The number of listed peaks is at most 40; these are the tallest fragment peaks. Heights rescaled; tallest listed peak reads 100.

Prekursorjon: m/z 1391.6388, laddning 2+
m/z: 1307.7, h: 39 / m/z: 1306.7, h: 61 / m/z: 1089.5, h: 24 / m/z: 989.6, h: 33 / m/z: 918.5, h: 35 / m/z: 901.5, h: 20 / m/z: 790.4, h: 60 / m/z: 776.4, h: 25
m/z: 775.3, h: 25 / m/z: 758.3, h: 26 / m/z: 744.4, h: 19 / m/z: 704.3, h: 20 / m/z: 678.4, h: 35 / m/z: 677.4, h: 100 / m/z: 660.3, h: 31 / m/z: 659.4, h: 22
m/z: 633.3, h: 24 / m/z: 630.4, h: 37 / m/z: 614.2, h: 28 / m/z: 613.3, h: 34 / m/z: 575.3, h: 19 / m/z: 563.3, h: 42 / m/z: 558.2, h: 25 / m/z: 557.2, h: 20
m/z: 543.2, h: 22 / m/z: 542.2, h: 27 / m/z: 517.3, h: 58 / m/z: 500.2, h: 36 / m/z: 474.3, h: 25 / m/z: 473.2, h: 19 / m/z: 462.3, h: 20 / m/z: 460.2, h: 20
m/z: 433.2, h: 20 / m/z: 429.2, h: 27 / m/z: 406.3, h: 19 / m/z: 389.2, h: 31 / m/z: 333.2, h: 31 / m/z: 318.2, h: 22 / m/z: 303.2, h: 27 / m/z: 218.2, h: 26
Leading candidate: SMTGNC[+57.0215]AALAALADEPGYAQINTEDAK
Estimated probability: 0.90
PTMs: carbamidomethylation on C6
Chemical formula: C115H184N32O44S2
Calculated monoisotopic mass: 2781.2586 Da
Precursor error: +1.6 ppm
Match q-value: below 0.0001
Neutral mass: 2781.263 Da
Peak identities:
- y2, 218.2
- y3, 333.2
- y4, 462.3
- b5-H2O, 473.2
- b5-NH3, 474.3
- y5, 563.3
- b6-H2O, 633.3
- y6-H2O, 659.4
- y6-NH3, 660.3
- y6, 677.4
- y6 isotope, 678.4
- b7-H2O, 704.3
- b8-H2O, 775.3
- y7, 790.4
- y8-NH3, 901.5
- y8, 918.5
- y9, 989.6
- y12, 1306.7
- y12 isotope, 1307.7

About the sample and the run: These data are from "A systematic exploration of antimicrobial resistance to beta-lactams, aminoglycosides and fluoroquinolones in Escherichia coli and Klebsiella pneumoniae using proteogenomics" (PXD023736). Sample source (organism): Escherichia coli. Experimental condition: material: cell pellet; medium: Mueller-Hinton II broth; time: overnight culture. Proteolysis: trypsin. Tandem mass spectra were obtained on Orbitrap Fusion Lumos by means of HCD fragmentation. Fragment m/z values are accurate only to about 0.5.